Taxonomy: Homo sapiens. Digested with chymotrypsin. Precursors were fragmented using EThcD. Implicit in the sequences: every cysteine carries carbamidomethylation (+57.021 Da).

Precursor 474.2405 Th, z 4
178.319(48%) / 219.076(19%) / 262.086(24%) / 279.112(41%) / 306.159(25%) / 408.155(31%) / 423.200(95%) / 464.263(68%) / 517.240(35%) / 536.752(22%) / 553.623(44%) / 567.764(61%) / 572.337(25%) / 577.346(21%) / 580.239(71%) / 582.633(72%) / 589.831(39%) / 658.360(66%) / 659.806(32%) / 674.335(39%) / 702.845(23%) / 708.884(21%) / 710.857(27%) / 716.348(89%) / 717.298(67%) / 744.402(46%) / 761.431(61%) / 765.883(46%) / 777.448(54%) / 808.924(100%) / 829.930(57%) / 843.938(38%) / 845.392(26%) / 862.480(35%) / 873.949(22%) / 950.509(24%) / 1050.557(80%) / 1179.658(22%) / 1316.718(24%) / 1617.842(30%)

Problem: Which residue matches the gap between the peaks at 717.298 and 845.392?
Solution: The gap amounts to 128.094; the matching residue is lysine (K) at residue mass 128.095.

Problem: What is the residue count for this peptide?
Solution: Residues: 17.

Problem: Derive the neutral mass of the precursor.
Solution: First m/z − 1.00728, then × 4: 1892.933 Da.

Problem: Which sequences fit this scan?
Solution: TCEATHKTSTSPIVKSF
Certainty: 99%
Other candidates: -

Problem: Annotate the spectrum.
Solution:
* 777.448 = y7
* 464.263 = z4
* 577.346 = z5
* 761.431 = z7
* 862.480 = z8
* 1050.557 = z10
* 589.831 = z11 2+
* 658.360 = z12 2+
* 708.884 = z13 2+
* 744.402 = z14 2+
* 808.924 = z15 2+
* 262.086 = b2
* 279.112 = c2
* 408.155 = c3
* 580.239 = c5
* 717.298 = c6
* 845.392 = c7
* 423.200 = c7 2+
* 517.240 = c9 2+
* 567.764 = c10 2+
* 659.806 = c12 2+
* 716.348 = c13 2+
* 765.883 = c14 2+
* 829.930 = c15 2+
* 553.623 = c15 3+
* 582.633 = c16 3+
* 1179.658 = z11+H
* 1316.718 = z12+H
* 1617.842 = z15+H

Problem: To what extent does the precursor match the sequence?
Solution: The computed m/z is 474.2398; the error is therefore +1.4 ppm.

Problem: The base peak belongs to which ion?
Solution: m/z 808.924 = z15 2+; the last 15 residues (EATHKTSTSPIVKSF), charge 2+.